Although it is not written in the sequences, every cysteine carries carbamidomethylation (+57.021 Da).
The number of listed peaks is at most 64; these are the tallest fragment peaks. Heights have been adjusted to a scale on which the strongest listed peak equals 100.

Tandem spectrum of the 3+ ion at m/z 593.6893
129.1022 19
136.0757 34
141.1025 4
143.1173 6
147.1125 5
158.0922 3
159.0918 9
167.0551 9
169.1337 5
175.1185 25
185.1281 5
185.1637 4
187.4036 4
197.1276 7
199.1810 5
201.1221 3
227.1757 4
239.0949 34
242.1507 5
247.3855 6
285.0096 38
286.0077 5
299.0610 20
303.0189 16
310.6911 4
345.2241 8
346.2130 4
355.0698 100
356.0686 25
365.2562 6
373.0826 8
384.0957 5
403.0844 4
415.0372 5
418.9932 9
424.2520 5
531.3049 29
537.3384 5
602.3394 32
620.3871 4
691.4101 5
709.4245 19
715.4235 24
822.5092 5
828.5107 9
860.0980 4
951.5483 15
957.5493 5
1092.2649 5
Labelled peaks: 175.1185 is y1 +R | 345.2241 is y3 +GL | 531.3049 is y4 +W | 602.3394 is y5 +A | 715.4235 is y6 +L | 828.5107 is y7 +I | 957.5493 is y8 +E | 197.1276 is b2 +PV | 424.2520 is b4 +VQ | 537.3384 is b5 +L | 709.4245 is b7 +TA | 822.5092 is b8 +I | 951.5483 is b9 +E | 158.0922 is y1-NH3 | 691.4101 is b7-H2O | 169.1337 is a2 | 159.0918 is W immonium
Top hit: PVVQLTAIEILAWGLR (confidence 0.99)
Modified residues: none; Monoisotopic mass: 1778.0454 Da; Share of listed intensity explained: 34%; Bond coverage: 11 of 15; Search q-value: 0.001; Protein match: Myoferlin (MYOF, Q9NZM1); Residues: 1299-1314; Taxon: Homo sapiens; Stretches of unproven order: P1-V2, V3-Q4, T6-A7, G14-L15

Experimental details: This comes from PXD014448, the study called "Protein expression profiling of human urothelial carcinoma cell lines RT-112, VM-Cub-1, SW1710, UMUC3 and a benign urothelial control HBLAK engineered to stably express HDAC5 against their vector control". The sample is from Homo sapiens. Recorded for this sample: strain: RT-112; material: cultured cells; genotype: empty vector control; health: urothelial carcinoma; medium: DMEM GlutaMAX with 10% fetal calf serum. The protease used was trypsin. The mass spectrometer used was Q Exactive, with HCD as the fragmentation method.